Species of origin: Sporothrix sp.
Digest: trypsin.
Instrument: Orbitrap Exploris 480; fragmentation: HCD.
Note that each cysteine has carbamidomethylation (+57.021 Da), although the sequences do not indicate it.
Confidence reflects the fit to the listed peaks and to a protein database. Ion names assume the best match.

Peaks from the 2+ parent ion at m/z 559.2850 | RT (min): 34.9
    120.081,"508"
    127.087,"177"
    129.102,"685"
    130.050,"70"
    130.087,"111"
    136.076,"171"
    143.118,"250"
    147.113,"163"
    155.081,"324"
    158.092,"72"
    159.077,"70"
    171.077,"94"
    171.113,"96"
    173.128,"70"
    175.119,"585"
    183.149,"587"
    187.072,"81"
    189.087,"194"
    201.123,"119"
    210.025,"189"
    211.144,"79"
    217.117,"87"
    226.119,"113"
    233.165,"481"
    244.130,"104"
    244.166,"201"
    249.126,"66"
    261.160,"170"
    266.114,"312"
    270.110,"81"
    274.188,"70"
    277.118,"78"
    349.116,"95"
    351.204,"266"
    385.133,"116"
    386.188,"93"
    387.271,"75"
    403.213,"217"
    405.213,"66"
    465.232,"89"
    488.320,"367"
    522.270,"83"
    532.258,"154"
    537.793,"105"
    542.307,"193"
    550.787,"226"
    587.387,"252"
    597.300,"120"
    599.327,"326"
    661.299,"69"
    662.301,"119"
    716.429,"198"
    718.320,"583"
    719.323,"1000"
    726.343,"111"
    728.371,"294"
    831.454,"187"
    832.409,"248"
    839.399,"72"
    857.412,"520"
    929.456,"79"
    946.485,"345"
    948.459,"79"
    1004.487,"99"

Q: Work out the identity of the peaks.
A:
| m/z | ion |
|---|---|
| 120.081 | imm(F) |
| 158.092 | y_1-NH3 |
| 175.119 | y_1 |
| 226.119 | GPA internal |
| 233.165 | a_2 |
| 261.160 | b_2 |
| 542.307 | y_5 |
| 599.327 | y_6 |
| 726.343 | b_7-H2O |
| 728.371 | y_7 |
| 839.399 | y_8-H2O |
| 857.412 | y_8 |
| 1004.487 | y_9 |

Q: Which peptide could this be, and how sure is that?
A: LFEEGPAAQR
Estimated probability: 99%

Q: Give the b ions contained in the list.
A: b2.

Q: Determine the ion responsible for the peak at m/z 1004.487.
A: m/z 1004.487, ion y_9, the last 9 residues (FEEGPAAQR), charge 1+.